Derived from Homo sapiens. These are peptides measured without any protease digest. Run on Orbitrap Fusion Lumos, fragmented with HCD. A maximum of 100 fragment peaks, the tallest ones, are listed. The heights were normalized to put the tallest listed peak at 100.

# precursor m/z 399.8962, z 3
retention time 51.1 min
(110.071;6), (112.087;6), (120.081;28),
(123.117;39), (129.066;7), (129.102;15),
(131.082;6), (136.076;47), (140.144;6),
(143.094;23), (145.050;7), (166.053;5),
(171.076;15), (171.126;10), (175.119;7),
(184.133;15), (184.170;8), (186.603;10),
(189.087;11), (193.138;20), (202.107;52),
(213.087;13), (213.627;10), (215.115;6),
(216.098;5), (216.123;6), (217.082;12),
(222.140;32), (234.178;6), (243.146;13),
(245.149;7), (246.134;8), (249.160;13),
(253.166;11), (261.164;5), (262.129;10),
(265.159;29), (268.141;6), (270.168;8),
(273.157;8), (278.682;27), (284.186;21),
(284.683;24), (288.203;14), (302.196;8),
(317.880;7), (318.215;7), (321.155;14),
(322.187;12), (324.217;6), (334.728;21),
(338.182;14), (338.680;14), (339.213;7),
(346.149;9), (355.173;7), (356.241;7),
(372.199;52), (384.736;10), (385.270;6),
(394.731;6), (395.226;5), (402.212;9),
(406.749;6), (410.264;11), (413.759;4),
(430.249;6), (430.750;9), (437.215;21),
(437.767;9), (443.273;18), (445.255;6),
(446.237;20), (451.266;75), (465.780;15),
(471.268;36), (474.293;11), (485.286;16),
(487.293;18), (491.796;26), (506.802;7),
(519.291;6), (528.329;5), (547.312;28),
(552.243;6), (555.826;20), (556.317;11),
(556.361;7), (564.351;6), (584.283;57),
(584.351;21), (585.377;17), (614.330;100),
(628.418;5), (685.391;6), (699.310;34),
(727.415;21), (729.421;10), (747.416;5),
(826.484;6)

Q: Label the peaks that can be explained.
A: 338.182: y2 +RY; 451.266: y3 +I; 614.330: y4 +Y; 727.415: y5 +L; 826.484: y6 +V; 491.796: y7++ +R; 555.826: y8++ +Q; 216.098: b2 +SQ; 372.199: b3 +R; 186.603: b3++; 471.268: b4 +V; 584.351: b5 +L; 747.416: b6 +Y; 430.750: b7++ +I; 321.155: y2-NH3; 547.312: y8-NH3++; 355.173: b3-NH3; 443.273: a4; 556.361: a5; 112.087: imm R-NH3; 136.076: imm Y

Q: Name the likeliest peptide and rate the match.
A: SQRVLYIRY
Estimated confidence: firm

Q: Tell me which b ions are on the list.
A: b2, b3, b4, b5, b6 and b7.

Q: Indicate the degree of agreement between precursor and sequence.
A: The calculated m/z equals 399.8961; accordingly, the error equals +0.1 ppm.

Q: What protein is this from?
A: Trafficking protein particle complex subunit 9 (TRAPPC9, Q96Q05), residues 49 to 57.

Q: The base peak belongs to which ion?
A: m/z 614.330 is identified as y4, representing the last 4 residues (YIRY), charge 1+.